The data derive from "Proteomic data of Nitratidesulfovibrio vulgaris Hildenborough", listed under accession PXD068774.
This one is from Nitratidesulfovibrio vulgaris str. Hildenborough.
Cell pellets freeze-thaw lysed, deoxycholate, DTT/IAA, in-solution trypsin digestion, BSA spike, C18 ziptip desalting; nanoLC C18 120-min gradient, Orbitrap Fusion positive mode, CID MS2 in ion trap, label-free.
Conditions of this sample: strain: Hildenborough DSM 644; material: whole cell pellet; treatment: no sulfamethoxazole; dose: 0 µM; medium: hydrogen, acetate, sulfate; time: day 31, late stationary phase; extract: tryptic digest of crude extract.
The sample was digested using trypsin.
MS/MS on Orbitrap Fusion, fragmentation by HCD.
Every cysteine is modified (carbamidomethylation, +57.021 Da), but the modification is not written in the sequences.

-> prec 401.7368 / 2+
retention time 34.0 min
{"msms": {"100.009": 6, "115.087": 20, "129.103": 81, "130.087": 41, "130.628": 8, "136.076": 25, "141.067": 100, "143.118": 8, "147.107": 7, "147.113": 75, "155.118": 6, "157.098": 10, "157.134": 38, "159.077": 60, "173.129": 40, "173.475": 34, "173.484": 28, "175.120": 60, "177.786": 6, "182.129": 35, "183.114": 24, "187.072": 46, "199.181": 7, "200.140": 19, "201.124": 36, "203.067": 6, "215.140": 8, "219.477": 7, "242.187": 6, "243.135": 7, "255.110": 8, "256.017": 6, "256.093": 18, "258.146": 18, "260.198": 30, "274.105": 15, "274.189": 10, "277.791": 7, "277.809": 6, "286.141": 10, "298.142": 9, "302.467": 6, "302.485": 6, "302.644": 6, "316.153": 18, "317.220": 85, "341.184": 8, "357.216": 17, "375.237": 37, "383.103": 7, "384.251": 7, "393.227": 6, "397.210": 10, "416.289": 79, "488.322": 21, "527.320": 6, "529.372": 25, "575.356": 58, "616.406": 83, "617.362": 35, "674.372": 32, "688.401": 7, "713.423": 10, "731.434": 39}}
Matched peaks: 147.11 -> y1, 260.20 -> y2, 317.22 -> y3, 416.29 -> y4, 529.37 -> y5, 616.41 -> y6, 731.43 -> y7, 187.07 -> b2, 274.11 -> b3, 129.10 -> y1-18, 130.09 -> y1-17, 242.19 -> y2-18, 713.42 -> y7-18, 357.22 -> y7-18^2, 256.09 -> b3-18, 159.08 -> a2, 393.23 -> precursor-17^2, 298.14 -> DSL-18 internal, 316.15 -> DSL internal
Top hit: ADSLVGLK (prob. 99%)
Mass error: -0.7 ppm
Explained intensity: 46%
Cleavages seen: 7 of 7
Species: Nitratidesulfovibrio vulgaris
Stretches of unproven order: none